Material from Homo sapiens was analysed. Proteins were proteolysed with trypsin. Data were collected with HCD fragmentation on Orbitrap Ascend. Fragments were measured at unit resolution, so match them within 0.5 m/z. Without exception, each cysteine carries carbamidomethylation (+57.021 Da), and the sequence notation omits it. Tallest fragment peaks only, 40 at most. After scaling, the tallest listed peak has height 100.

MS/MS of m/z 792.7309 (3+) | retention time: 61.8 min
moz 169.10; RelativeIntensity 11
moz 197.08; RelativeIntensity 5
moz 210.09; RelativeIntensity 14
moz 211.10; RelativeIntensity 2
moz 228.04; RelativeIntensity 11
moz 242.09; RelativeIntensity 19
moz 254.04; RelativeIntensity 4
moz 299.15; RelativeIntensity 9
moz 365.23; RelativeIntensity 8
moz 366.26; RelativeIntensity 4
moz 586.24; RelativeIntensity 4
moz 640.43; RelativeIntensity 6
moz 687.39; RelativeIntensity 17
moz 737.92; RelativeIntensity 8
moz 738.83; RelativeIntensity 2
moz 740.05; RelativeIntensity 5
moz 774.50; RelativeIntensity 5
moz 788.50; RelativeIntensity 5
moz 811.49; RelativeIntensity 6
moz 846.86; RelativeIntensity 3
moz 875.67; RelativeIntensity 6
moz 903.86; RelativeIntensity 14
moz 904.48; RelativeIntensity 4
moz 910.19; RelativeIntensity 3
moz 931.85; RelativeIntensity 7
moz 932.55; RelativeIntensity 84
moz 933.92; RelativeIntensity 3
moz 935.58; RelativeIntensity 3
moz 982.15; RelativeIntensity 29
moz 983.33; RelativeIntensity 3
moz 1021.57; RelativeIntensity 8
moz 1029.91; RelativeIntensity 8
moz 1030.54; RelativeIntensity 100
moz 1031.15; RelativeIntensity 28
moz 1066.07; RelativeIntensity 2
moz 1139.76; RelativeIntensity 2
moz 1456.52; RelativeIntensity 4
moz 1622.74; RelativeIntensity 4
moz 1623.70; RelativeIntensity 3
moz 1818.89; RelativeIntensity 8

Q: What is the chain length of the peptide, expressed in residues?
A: Its length is 23 residues.

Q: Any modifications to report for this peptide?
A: Yes, it carries a heavy SILAC label on R17 and a heavy SILAC label on R23.

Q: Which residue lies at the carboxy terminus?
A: The residue is arginine (R).

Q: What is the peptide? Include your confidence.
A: GSTAPVGGGAFPTIVER[Label:13C(6)15N(4)]EPWDGR[Label:13C(6)15N(4)] (0.99)

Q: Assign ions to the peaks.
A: [(228.04, "b3-H2O"), (242.09, "y2"), (299.15, "b4-H2O"), (640.43, "y5"), (687.39, "y19³⁺"), (737.92, "y12²⁺"), (811.49, "y13²⁺"), (846.86, "y14²⁺"), (875.67, "y15²⁺"), (903.86, "y16²⁺"), (932.55, "y17²⁺"), (935.58, "y7"), (982.15, "y18²⁺"), (1021.57, "y19-H2O²⁺"), (1030.54, "y19²⁺"), (1066.07, "y20²⁺")]